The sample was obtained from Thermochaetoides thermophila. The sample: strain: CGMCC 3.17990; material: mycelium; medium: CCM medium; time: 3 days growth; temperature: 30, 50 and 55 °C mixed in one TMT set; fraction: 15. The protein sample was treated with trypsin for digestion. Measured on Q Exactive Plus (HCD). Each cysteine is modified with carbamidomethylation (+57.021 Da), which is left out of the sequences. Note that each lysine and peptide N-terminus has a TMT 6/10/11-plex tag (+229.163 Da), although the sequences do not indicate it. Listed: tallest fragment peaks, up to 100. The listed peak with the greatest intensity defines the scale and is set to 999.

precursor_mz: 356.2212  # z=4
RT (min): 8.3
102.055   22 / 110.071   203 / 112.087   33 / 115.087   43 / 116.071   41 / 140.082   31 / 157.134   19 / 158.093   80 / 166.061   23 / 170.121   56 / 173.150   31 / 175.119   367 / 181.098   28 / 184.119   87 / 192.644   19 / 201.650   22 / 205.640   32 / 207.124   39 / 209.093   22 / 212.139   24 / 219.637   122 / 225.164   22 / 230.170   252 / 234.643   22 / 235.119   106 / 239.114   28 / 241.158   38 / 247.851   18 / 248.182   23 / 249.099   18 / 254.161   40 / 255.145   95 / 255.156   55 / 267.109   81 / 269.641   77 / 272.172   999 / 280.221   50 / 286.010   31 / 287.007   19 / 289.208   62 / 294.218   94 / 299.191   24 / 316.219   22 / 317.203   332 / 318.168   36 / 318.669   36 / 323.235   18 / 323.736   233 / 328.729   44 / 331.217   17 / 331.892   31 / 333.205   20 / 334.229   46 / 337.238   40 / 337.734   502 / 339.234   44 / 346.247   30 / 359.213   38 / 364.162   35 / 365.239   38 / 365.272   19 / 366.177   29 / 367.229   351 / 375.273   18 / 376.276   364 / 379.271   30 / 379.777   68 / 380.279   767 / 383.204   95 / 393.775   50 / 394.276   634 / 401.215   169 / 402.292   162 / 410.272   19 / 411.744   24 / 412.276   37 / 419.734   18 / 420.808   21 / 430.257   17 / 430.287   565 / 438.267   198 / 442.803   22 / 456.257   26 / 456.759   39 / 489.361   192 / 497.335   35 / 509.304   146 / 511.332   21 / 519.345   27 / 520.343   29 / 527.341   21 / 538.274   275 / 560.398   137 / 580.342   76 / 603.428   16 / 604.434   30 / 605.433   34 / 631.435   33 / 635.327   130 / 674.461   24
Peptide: KSIPHEPR
Posterior probability: 0.99
Could also be: none in contention
Mods: only the fixed ones
Explained intensity: 42%
Backbone bonds with an ion: 7 of 7
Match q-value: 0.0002
From protein: 60S ribosomal protein L25-like protein (CTHT_0023650, G0S507)
Position in protein: 62-69
Measured neutral mass: 1420.856 Da
Fragment matches: immonium E = 102.055, immonium H = 110.071, immonium R-NH3 = 112.087, y1-NH3 = 158.093, y1 = 175.119, whole tag = 230.170, y2-H2O = 254.161, y2-NH3 = 255.145, y4++ = 269.641, y2 = 272.172, b1++ = 294.218, y5++ = 318.168, b2-H2O++ = 328.729, b2++ = 337.734, int(PHE) = 364.162, y3-H2O = 383.204, b3++ = 394.276, y3 = 401.215, b4++ = 442.803, b5++ = 511.332, y4 = 538.274, y5 = 635.327, b2 = 674.461